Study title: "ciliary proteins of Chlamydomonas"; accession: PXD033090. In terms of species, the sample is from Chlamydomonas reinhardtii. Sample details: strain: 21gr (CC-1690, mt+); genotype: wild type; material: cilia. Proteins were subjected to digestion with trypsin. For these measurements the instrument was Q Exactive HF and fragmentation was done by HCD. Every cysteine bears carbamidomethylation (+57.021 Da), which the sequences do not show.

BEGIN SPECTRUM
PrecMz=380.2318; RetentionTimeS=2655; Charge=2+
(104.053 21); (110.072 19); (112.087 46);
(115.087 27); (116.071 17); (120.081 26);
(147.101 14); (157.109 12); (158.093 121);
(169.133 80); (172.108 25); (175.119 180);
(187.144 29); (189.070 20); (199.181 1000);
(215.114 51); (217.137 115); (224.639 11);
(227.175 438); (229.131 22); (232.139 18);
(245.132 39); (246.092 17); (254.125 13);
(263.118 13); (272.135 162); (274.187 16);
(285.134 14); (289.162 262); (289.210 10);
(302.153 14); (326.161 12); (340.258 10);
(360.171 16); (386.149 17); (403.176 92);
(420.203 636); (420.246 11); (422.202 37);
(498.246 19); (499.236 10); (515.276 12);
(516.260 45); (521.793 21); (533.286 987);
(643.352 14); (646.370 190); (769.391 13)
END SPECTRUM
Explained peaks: Imm-M = 104.053, Imm-R-NH3 = 112.087, y1-H2O = 157.109, y1-NH3 = 158.093, y1 = 175.119, int(MG) = 189.070, a2 = 199.181, y2-NH3 = 215.114, int(IM-CO) = 217.137, b2 = 227.175, y2 = 232.139, int(IM) = 245.132, int(MGG) = 246.092, y3-NH3 = 272.135, y3 = 289.162, int(IMG) = 302.153, b3 = 340.258, y4-NH3 = 403.176, y4 = 420.203, y5-NH3 = 516.260, y5 = 533.286, y6 = 646.370
Ranked matches:
1) LLIMGGR, probability 0.99
Modifications: none
Matched intensity: 90%
Measured neutral mass: 758.449 Da